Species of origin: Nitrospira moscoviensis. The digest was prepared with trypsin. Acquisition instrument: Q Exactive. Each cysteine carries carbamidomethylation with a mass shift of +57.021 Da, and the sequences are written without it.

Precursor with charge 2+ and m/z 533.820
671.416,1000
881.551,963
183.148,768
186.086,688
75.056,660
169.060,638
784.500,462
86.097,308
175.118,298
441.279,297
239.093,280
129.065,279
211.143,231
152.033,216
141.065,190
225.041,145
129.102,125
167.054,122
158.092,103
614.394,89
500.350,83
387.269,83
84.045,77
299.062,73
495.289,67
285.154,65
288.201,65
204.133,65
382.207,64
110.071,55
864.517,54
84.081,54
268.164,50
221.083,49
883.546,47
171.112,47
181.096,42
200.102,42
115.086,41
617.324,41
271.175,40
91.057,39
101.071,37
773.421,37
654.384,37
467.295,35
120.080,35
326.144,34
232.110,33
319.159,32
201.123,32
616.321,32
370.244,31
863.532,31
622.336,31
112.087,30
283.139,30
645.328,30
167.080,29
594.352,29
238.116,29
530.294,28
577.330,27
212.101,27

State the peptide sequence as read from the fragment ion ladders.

The 2+ precursor ion, m/z 533.820, has neutral mass 1065.625 Da.

Reading from the C-terminal end, the y series starts at water plus a proton (19.018):
y1 175.118: +156.100 = R
y2 288.201: +113.083 = L/I
y3 387.269: +99.068 = V
y4 500.350: +113.081 = L/I
y5 614.394: +114.044 = N
y6 671.416: +57.022 = G
y7 784.500: +113.084 = L/I
y8 881.551: +97.051 = P
Subtract the last y ion from the whole peptide (MH+): 185.08 = tentatively A + N, or G + Q, order unknown

The b series is read from the N-terminus and starts from a proton (1.007):
b2 186.086: +185.079 = tentatively A + N, or G + Q, order unknown
b3 283.139: +97.053 = P

That gives <185.079>PLGNLVLR; these steps do not settle the rest. I and L are not distinguished.

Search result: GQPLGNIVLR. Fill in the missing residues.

- GQ: calculated 185.080, observed 185.079
The whole peptide comes to 1065.629 Da, against 1065.625 measured.

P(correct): 99%
Peak annotations: y1 = 175.118 | y2 = 288.201 | y3 = 387.269 | y4 = 500.350 | y5 = 614.394 | y6 = 671.416 | y7 = 784.500 | y8 = 881.551 | y8++ = 441.279 | b2 = 186.086 | b3 = 283.139 | y2-NH3 = 271.175 | y3-NH3 = 370.244 | y6-NH3 = 654.384 | y8-NH3 = 864.517 | b2-NH3 = 169.060 | a2 = 158.092 | int(LG) = 171.112 | int(PL-CO) = 183.148 | int(PL) = 211.143 | int(PLG) = 268.164 | int(LGN) = 285.154 | int(PLGN) = 382.207 | int(PLGNI) = 495.289 | Imm-Q-NH3 = 84.045 | Imm-L/I = 86.097 | Imm-Q = 101.071 | Imm-R-NH3 = 112.087